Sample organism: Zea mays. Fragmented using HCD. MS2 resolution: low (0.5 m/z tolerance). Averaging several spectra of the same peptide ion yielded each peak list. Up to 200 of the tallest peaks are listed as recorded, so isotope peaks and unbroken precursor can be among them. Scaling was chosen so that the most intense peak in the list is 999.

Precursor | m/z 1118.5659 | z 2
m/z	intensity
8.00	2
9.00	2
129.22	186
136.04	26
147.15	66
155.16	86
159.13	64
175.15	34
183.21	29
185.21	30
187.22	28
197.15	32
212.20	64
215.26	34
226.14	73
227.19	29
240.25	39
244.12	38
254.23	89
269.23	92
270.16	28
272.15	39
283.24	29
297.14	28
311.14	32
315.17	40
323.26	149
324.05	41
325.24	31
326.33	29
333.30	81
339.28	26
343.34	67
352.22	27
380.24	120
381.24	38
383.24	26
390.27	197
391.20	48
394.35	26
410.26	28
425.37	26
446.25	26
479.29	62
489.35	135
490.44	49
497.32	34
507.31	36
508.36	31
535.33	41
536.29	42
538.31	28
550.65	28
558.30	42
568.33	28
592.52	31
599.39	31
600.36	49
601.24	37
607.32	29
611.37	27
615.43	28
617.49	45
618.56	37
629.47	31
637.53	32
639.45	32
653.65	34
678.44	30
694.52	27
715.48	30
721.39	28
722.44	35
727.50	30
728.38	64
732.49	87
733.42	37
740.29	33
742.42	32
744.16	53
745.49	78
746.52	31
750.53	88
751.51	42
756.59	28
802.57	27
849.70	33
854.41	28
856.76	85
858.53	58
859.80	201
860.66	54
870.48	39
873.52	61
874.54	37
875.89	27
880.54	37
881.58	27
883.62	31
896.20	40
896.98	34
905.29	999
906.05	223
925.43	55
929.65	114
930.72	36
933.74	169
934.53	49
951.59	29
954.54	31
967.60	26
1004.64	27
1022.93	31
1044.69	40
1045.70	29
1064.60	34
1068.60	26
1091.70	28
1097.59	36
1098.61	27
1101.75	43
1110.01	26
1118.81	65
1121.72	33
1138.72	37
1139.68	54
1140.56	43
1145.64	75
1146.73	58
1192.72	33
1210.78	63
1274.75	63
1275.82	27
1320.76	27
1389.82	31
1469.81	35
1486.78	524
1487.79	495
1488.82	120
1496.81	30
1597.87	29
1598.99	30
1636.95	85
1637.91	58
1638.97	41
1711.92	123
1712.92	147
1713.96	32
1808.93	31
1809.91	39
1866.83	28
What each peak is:
mz,ion
147.15,y1 +K
333.30,y2 +W
390.27,y3 +G
489.35,y4 +V
617.49,y5 +Q
745.49,y6 +Q
858.53,y7 +L
929.65,y8 +A
1044.69,y9 +D
1145.64,y10 +T
1274.75,y11 +E
1389.82,y12 +D
1486.78,y13 +P
1711.92,y15 +PQ
856.76,y15^2+
1808.93,y16 +P
905.29,y16^2+
933.74,y17^2+ +G
215.26,b2 +LT
272.15,b3 +G
750.53,b8
1091.70,b11 +PDE
1192.72,b12 +T
129.22,y1-H2O
599.39,y5-H2O
600.36,y5-NH3
727.50,y6-H2O
1469.81,y13-NH3
1597.87,y14-NH3
197.15,b2-H2O
254.23,b3-H2O
410.26,b5-H2O
507.31,b6-H2O
732.49,b8-H2O
187.22,a2
343.34,a4
497.32,a6
722.44,a8
159.13,W immonium
391.20,y3 iso1
490.44,y4 iso1
746.52,y6 iso1
751.51,b8 iso1
930.72,y8 iso1
1045.70,y9 iso1
1146.73,y10 iso1
1275.82,y11 iso1
1487.79,y13 iso1
1598.99,y14-NH3 iso1
1712.92,y15 iso1
1809.91,y16 iso1
Putative peptide: LTGVGPPQPDETDALQQVGWK (99%)
Modifications: none
Molecular formula: C99H154N26O33
Matched intensity: 54%
Bond coverage: 18 of 20
Organism: Zea mays
Residues whose order the peaks leave open: L1-T2, P7-Q8